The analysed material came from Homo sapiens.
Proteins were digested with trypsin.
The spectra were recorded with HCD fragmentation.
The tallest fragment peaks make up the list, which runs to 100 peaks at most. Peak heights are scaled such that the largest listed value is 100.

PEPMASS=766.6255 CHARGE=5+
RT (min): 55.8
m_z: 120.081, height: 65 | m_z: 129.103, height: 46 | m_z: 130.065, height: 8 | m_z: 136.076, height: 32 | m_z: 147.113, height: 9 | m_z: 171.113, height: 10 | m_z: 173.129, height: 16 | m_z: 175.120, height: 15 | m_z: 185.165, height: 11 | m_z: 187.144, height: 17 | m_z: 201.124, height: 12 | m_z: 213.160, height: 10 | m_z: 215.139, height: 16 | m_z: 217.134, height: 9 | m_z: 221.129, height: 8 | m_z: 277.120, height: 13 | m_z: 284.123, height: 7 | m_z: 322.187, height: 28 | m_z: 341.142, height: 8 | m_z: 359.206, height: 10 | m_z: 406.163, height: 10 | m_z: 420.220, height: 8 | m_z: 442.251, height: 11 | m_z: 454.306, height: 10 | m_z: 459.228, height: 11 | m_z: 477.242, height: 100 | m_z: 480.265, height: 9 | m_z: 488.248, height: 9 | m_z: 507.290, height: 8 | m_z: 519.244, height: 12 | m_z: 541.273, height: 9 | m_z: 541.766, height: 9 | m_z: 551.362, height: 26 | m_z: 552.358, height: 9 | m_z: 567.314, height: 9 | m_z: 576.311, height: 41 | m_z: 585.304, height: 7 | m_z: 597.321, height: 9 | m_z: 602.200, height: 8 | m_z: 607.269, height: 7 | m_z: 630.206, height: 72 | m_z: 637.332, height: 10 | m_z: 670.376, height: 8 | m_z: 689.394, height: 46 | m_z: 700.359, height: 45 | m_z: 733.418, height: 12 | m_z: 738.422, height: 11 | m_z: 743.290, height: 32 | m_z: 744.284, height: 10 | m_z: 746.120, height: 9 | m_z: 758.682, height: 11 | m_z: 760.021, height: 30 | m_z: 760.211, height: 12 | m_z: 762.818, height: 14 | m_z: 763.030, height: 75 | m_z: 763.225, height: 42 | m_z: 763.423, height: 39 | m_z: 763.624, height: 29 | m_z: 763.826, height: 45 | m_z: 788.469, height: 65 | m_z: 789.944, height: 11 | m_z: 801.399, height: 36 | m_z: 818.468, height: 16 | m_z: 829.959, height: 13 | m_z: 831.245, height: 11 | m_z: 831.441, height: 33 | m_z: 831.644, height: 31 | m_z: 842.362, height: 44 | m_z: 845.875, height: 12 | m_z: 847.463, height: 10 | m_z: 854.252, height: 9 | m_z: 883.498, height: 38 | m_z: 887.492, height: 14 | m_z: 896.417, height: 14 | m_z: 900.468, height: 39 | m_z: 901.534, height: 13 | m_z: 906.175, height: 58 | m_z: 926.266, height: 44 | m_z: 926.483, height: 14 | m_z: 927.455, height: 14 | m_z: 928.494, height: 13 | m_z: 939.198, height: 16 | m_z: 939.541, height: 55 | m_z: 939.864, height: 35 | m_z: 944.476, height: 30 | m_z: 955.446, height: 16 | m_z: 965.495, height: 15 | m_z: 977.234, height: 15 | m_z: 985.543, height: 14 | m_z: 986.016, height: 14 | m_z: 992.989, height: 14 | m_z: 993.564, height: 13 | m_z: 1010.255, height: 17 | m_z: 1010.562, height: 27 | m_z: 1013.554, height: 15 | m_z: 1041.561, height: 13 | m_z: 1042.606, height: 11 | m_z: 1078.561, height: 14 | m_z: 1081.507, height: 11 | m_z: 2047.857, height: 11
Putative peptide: KSDIDEIVLVGGSTRIPKIQQLVKEFFNGKEPSR picked at isotope +1
Confidence: 40%
Also possible: KSDIDEIVLVGGSTRIPKIQQLVKEFFN(deam)GKEPSR (15%); another sequence or form (45%)
The 1 Da shift has two readings: isotope or deamidation.
What each peak is under the best match: 175.120 = y1; 359.206 = y3; 488.248 = y4; 541.273 = y9²⁺; 906.175 = y24³⁺; 939.198 = y25³⁺; 801.399 = b7; 900.468 = b8; 1013.554 = b9; 459.228 = y8-NH3²⁺; 831.441 = y14-NH3²⁺; 762.818 = parent-H2O⁵⁺; 763.030 = parent-NH3⁵⁺; 120.081 = immonium F; 763.225 = parent-NH3⁵⁺ 13C; 763.423 = parent-NH3⁵⁺ 13C2; 763.624 = parent-NH3⁵⁺ 13C3